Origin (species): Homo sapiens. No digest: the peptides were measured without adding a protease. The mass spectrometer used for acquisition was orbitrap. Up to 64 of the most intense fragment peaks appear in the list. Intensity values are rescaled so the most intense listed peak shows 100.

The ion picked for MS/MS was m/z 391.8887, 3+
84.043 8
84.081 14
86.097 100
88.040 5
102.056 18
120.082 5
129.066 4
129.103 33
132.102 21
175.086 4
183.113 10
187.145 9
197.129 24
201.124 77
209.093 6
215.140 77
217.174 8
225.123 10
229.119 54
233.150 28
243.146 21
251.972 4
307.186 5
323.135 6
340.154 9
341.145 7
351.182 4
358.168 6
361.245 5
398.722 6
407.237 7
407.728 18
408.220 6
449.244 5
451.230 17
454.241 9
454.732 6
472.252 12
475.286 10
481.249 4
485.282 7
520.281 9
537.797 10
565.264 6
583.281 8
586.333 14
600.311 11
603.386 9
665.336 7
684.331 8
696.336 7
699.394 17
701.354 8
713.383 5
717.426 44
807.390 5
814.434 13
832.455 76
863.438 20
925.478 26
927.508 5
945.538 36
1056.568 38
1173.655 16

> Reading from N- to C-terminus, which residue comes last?
Leucine or isoleucine, symbol L/I.

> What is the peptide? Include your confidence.
VEIDNKNKTI
ID confidence: near certain, 99%

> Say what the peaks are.
y1 132.102; y2 233.150; y3 361.245; y4 475.286; y5 603.386; y6 717.426; y7 832.455; y8 945.538; y9^2 537.797; b2 229.119; y2-H2O 215.140; y7-H2O^2 407.728; y7-NH3^2 408.220; y9-H2O 1056.568; a2 201.124; precursor 1173.655; int NK 243.146; int NKNK 485.282; imm E-H2O 84.043; imm K-NH3 84.081; imm L/I 86.097; imm D 88.040; imm E 102.056

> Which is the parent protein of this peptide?
ATP-dependent zinc metalloprotease YME1L1 (YME1L1, Q96TA2), residues 586 to 595.

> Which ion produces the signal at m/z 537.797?
Peak m/z 537.797 -> y9^2: the last 9 residues (EIDNKNKTI), charge 2+.